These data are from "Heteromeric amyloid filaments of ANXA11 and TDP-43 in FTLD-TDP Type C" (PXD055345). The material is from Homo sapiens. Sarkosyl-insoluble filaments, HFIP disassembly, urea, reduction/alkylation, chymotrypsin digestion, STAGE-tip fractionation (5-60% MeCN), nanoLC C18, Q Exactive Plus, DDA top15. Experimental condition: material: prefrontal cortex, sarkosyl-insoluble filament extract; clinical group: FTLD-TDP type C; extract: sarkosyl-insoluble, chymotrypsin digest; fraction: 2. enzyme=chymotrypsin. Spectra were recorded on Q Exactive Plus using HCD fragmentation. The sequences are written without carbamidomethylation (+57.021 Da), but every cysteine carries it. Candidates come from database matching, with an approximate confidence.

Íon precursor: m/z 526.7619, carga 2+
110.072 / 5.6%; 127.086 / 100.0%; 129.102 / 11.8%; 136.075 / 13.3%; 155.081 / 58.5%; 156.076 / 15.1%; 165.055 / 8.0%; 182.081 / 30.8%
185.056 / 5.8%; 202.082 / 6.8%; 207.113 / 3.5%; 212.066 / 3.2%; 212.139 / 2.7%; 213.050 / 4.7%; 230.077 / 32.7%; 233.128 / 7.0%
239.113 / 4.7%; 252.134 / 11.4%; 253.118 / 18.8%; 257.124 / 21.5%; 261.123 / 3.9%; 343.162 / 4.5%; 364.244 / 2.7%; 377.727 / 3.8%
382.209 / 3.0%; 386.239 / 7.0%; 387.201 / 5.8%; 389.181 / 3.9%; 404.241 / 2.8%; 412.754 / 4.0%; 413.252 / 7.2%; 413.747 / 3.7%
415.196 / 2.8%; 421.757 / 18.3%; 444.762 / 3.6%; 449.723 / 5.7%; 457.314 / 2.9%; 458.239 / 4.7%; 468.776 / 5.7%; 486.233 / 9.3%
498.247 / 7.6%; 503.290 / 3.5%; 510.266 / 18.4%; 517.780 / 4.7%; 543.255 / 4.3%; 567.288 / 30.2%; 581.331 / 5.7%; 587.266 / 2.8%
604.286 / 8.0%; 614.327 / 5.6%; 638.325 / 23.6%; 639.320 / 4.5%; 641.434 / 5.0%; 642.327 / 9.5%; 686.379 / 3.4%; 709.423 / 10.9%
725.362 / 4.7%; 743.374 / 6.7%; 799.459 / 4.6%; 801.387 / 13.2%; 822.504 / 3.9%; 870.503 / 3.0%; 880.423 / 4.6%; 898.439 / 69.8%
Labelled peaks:
  156.076 y1 +H
  257.124 y2 +T
  510.266 y5 +PGV
  567.288 y6 +G
  638.325 y7 +A
  801.387 y8 +Y
  898.439 y9 +P
  449.723 y9 2+
  498.247 y10 2+ +P
  155.081 b2 +GP
  252.134 b3 +P
  415.196 b4 +Y
  486.233 b5 +A
  543.255 b6 +G
  239.113 y2-H2O
  880.423 y9-H2O
  127.086 a2
  387.201 a4
  458.239 a5
  233.128 int(PY-CO)
  261.123 int(PY)
  389.181 int(PYAG)
  110.072 Imm-H
  136.075 Imm-Y
Proposed peptides:
#1 GPPYAGPGVTH	secure
PTMs: none
Formula: C48H69N13O14
Precursor mass error: +0.5 ppm
Intensity explained: 61%
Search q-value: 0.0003
Source protein: Pleckstrin homology domain-containing family B member 1 (PLEKHB1, Q9UF11)
Measured neutral mass: 1051.509 Da
Termini: one end was not made by the enzyme
Order taken from the database: P7-V9